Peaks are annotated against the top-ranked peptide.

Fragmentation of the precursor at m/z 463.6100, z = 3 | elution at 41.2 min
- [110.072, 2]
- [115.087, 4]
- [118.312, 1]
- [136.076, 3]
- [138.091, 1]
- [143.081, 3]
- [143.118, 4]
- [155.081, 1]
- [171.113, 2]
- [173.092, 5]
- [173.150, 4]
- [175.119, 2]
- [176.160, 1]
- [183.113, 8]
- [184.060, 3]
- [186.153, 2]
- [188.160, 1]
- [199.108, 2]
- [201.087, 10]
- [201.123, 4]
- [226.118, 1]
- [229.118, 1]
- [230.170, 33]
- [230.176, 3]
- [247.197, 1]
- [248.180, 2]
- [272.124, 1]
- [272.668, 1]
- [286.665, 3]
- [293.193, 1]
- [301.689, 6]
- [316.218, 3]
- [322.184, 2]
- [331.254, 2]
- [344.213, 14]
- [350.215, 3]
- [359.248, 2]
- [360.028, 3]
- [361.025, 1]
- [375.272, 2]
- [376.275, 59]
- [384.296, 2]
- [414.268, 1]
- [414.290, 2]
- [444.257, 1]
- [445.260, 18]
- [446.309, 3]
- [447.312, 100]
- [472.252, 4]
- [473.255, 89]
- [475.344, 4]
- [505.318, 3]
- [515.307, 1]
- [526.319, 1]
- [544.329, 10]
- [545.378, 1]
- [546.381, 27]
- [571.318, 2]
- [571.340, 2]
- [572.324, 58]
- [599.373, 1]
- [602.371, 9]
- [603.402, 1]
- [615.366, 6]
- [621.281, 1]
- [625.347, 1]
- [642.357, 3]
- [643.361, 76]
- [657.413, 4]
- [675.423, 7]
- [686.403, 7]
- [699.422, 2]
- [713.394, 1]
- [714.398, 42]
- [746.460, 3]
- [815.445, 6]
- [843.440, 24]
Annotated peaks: y(1) +K(+229.16) at 376.275, y(2) +A at 447.312, y(3) +V at 546.381, y(4) +E at 675.423, y(5) +A at 746.460, b(1) +(+229.16)-N at 344.213, b(2) +E at 473.255, b(3) +V at 572.324, b(4) +A at 643.361, b(5) +A at 714.398, b(6) +E at 843.440, y(1)-NH3 at 359.248, y(4)-H2O at 657.413, b(4)-H2O at 625.347, a(1) at 316.218, a(2) at 445.260, a(3) at 544.329, a(4) at 615.366, a(5) at 686.403, a(6) at 815.445, AA-CO internal at 115.087, AA internal at 143.081, VA-CO internal at 143.118, VA internal at 171.113, AE-CO internal at 173.092, AE internal at 201.087, EV-CO internal at 201.123, EV internal at 229.118, AAE internal at 272.124, tag ion at 230.170
Peptide: (+229.16)-NEVAAEVAK(+229.16) (near certain, 99%)
Modifications: a TMT 6/10/11-plex tag on the N-terminus and a TMT 6/10/11-plex tag on K9 | Theoretical neutral mass: 1387.8077 Da | Bonds covered: 8 of 8 | Protein: Methionine--tRNA ligase, cytoplasmic (MARS1, P56192) | Protein's organism: Homo sapiens | Order not fixed by the main ion series: none

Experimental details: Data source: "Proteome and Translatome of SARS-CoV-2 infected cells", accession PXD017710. Sample source (organism): Homo sapiens. Sample conditions: run type: fraction series; material: cells; fraction: 2. The peptides result from digestion with trypsin. Spectra were acquired by HCD fragmentation; the instrument was Q Exactive HF.